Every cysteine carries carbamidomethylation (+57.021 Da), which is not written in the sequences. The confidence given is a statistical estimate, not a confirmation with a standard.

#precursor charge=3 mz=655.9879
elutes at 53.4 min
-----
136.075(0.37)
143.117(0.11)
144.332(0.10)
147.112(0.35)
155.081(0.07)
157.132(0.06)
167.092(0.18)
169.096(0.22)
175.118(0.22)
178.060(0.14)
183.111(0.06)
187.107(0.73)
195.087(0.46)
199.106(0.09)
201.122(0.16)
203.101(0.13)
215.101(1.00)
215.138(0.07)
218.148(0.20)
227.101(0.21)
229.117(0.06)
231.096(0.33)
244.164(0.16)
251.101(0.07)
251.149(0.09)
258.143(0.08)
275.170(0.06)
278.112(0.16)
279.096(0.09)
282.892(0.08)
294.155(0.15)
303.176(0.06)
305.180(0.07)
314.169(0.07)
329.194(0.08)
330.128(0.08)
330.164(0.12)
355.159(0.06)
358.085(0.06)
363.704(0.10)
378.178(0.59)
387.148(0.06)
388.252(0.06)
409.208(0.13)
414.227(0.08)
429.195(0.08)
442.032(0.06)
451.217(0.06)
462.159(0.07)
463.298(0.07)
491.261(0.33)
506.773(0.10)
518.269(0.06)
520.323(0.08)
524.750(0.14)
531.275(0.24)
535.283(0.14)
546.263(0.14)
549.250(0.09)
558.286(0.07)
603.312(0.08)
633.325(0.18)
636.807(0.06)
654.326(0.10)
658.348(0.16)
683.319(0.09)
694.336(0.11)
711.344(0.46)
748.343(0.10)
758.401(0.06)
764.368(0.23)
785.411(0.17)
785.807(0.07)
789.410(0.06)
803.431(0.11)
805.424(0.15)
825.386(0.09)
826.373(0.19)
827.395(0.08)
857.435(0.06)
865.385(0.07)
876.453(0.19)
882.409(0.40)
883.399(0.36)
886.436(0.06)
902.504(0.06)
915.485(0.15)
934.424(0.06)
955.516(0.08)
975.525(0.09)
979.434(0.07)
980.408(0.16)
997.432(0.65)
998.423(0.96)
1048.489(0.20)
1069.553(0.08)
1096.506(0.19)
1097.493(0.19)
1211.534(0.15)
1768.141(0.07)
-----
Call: GHVLLHCTPEQYPESAK - almost certain, 99%
Mods: only the fixed ones; Mass error: +0.2 ppm; Backbone bonds with an ion: 11 of 16; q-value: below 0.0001
Peak identities:
147.112 → y1
218.148 → y2
305.180 → y3
531.275 → y5
694.336 → y6
1048.489 → y9
524.750 → y9²⁺
886.436 → y15²⁺
195.087 → b2
294.155 → b3
520.323 → b5
329.194 → b6²⁺
409.208 → b7²⁺
636.807 → b11²⁺
201.122 → y2-NH3
167.092 → a2
136.075 → immonium Y

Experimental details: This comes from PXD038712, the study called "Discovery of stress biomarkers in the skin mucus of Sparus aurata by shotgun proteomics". organism=Sparus aurata. Recorded for this sample: material: skin mucus; treatment: repeated net-handling. Enzyme: trypsin. Mass spectrometer used: Q Exactive.